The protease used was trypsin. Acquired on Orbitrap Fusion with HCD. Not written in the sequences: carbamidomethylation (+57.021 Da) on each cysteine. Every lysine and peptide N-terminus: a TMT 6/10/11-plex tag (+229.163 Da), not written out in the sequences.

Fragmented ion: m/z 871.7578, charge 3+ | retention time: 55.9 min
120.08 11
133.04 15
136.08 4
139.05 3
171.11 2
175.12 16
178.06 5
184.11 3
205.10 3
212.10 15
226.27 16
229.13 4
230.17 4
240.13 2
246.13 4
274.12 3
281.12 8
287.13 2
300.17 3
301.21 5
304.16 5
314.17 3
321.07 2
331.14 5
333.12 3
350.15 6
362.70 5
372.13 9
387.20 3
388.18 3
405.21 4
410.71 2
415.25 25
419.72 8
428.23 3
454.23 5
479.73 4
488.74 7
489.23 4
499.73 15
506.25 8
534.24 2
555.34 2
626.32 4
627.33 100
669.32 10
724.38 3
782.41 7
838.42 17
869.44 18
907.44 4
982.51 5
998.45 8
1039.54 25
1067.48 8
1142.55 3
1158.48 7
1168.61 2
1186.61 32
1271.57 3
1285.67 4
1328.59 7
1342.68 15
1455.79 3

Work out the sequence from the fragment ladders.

With a charge of 3+, the precursor at m/z 871.7578 amounts to 2612.252 Da as a neutral molecule.

From a start of water plus a proton (19.018), the y ions read from the C-terminal end:
y1 175.12: +156.10 = R
y2 304.16: +129.04 = E
y3 405.21: +101.05 = T
y4 506.25: +101.04 = T
y5 669.32: +163.07 = Y
y6 782.41: +113.09 = L/I
y7 869.44: +87.03 = S
y8 982.51: +113.07 = L/I
y9 1039.54: +57.03 = G
y10 1186.61: +147.07 = F
y11 1285.67: +99.06 = V
y12 1342.68: +57.01 = G
Intact peptide (MH+) less the final y ion: 1270.58 = residues not identified by this step

The b-ion series, read from the N-terminus, with a start of 1.007 (one proton):
b1 301.21: +300.20 = A with the terminal +229.16
b2 415.25: +114.04 = N
b4 627.33: +212.08 = tentatively D + P, order unknown
b5 724.38: +97.05 = P
b6 838.42: +114.04 = N
b7 998.45: +160.03 = C(+57.02)
b8 1158.48: +160.03 = C(+57.02)
b9 1271.57: +113.09 = L/I
b10 1328.59: +57.02 = G

What the steps support is AN{212.08}PNCCLGVFGLSLYTTER; they leave the rest open. I and L are not distinguished.

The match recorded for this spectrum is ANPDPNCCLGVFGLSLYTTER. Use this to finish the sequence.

212.08: PD, 212.080 by calculation
Total: 2612.257 Da calculated, 2612.252 Da from the precursor.

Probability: 99%
Peak labels: b4 = 627.33; y10 = 1186.61; y9 = 1039.54; b2 = 415.25; y7 = 869.44; b6 = 838.42; y1 = 175.12; NP internal = 212.10; C(cam) immonium = 133.04; y12 = 1342.68; F immonium = 120.08; y5 = 669.32; PNC internal = 372.13; y4 = 506.25; b7 = 998.45; b8 = 1158.48; b10 = 1328.59; y6 = 782.41; CLG internal = 331.14; y2 = 304.16; y8 = 982.51; b1 = 301.21; y3 = 405.21; Y immonium = 136.08; y4-NH3 = 489.23; tag ion = 230.17; CL-CO internal = 246.13; y11 = 1285.67; CL internal = 274.12; y13 = 1455.79; NP-CO internal = 184.11; y3-H2O = 387.20; FG internal = 205.10; b9 = 1271.57; y3-NH3 = 388.18; b5 = 724.38; CC internal = 321.07; y10-H2O = 1168.61; y2-NH3 = 287.13; LG internal = 171.11